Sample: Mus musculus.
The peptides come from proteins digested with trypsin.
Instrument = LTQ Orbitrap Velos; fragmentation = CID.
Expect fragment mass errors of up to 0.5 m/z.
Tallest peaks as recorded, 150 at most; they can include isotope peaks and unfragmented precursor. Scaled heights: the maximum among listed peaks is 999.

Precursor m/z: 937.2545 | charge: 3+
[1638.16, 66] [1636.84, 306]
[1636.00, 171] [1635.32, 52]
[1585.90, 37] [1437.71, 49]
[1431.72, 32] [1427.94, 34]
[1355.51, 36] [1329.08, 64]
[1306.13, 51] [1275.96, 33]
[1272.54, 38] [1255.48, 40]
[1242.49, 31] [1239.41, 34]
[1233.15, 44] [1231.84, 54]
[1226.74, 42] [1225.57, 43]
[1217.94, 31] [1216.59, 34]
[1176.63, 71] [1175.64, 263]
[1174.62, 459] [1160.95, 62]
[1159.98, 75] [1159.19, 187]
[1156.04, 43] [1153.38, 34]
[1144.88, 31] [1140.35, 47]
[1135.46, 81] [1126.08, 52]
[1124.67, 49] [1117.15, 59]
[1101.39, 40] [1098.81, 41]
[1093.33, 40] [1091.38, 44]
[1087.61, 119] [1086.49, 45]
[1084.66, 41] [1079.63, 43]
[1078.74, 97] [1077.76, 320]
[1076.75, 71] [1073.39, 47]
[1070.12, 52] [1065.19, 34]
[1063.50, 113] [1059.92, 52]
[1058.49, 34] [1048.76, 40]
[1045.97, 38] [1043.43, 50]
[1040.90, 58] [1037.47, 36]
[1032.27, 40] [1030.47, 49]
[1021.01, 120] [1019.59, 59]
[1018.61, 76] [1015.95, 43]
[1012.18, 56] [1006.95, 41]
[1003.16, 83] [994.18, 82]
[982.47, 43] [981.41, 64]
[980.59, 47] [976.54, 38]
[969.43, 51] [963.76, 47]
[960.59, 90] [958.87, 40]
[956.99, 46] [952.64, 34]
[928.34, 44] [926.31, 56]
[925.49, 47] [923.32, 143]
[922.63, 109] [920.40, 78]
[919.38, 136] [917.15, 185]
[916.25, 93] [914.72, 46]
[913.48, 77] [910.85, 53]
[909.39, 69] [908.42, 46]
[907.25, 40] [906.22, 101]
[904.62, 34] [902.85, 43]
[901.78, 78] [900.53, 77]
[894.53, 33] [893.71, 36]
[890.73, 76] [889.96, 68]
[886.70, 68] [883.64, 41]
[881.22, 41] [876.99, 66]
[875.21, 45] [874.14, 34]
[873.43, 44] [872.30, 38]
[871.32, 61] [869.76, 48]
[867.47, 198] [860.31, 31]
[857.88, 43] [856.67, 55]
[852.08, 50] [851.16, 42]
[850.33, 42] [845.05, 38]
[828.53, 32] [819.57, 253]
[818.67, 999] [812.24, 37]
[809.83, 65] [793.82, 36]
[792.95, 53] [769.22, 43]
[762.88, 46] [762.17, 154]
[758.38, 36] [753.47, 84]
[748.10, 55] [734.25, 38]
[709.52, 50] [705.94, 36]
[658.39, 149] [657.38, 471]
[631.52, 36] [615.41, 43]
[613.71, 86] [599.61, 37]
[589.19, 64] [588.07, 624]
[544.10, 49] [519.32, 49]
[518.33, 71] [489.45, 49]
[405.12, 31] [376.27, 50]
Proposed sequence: [TMT6plex]-ALEK[TMT6plex]EPVPSILPPPLIPPSK[TMT6plex]
Conf.: confident, 99%
Modifications: a TMT 6/10/11-plex tag on the N-terminus, a TMT 6/10/11-plex tag on K4 and a TMT 6/10/11-plex tag on K20
Chemical formula: C125[13C]12H228N25[15N]3O33
Calculated monoisotopic mass: 2808.7337 Da
Precursor mass error: +2.8 ppm
Share of listed intensity explained: 36%
Cleavages seen: 9 of 19
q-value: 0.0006
Fragment assignments:
376.27,y1
588.07,y9^2
613.71,b7^2
657.38,y4
658.39,y4+i
762.17,b10^2
818.67,b11^2
867.47,b12^2
900.53,b4
980.59,y7
1021.01,b15^2
1077.76,y8
1078.74,y8+i
1174.62,y9
1175.64,y9+i
1636.00,b11